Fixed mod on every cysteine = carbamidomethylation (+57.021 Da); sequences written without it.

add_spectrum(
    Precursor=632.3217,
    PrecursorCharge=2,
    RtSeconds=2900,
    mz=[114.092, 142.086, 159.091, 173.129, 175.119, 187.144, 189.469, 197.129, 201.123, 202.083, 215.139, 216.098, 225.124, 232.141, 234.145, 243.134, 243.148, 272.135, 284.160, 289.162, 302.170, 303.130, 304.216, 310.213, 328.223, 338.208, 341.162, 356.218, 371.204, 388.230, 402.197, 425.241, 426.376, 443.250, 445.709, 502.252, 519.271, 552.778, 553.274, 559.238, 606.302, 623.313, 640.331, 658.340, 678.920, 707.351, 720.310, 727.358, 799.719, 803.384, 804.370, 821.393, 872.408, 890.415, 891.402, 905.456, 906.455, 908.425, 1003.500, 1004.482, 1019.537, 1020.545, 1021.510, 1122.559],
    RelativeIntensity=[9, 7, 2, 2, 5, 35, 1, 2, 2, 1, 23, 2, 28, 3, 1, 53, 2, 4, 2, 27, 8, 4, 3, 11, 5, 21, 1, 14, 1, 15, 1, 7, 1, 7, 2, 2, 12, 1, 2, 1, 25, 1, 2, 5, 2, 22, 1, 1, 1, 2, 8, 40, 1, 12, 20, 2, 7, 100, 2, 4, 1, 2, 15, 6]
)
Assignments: 175.12 -> y(1)+, 232.14 -> y(2)+, 289.16 -> y(3)+, 388.23 -> y(4)+, 519.27 -> y(5)+, 606.30 -> y(6)+, 707.35 -> y(7)+, 821.39 -> y(8)+, 908.43 -> y(9)+, 1021.51 -> y(10)+, 1122.56 -> y(11)+, 142.09 -> b(1)+, 243.13 -> b(2)+, 356.22 -> b(3)+, 443.25 -> b(4)+, 658.34 -> b(6)+, 272.14 -> y(3)-NH3+, 371.20 -> y(4)-NH3+, 803.38 -> y(8)-H2O+, 804.37 -> y(8)-NH3+, 402.20 -> y(8)-H2O++, 890.42 -> y(9)-H2O+, 891.40 -> y(9)-NH3+, 445.71 -> y(9)-H2O++, 1003.50 -> y(10)-H2O+, 1004.48 -> y(10)-NH3+, 552.78 -> y(11)-H2O++, 553.27 -> y(11)-NH3++, 225.12 -> b(2)-H2O+, 338.21 -> b(3)-H2O+, 425.24 -> b(4)-H2O+, 640.33 -> b(6)-H2O+, 727.36 -> b(7)-H2O+, 114.09 -> a(1)+, 215.14 -> a(2)+, 328.22 -> a(3)+, 623.31 -> precursor-H2O++, 173.13 -> LS-CO internal, 201.12 -> LS internal, 202.08 -> SN internal, 216.10 -> NT internal, 284.16 -> TLS-H2O internal, 302.17 -> TLS internal, 303.13 -> SNT internal
Call: [Acetyl]-VTLSNTSMVGGR, high, 99%
Modified residues: acetylation on the N-terminus | Calculated mass: 1262.6289 Da | Bond coverage: 11 of 11 | Protein: Photosystem II CP43 reaction center protein (psbC, P09193) | Organism: Synechocystis sp. | Observed mass: 1262.629 Da

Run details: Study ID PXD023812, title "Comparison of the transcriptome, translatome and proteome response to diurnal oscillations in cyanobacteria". The sample originates from Synechocystis sp. PCC 6803 substr. GT-I. Sample conditions: strain: PCC 6803 substrain GT-I; material: cells; medium: BG-11; setting: turbidostat photobioreactor, artificial day-night light regime, 7% CO2. Enzyme used for proteolysis: trypsin. Instrument: Q Exactive HF (fragmentation by HCD).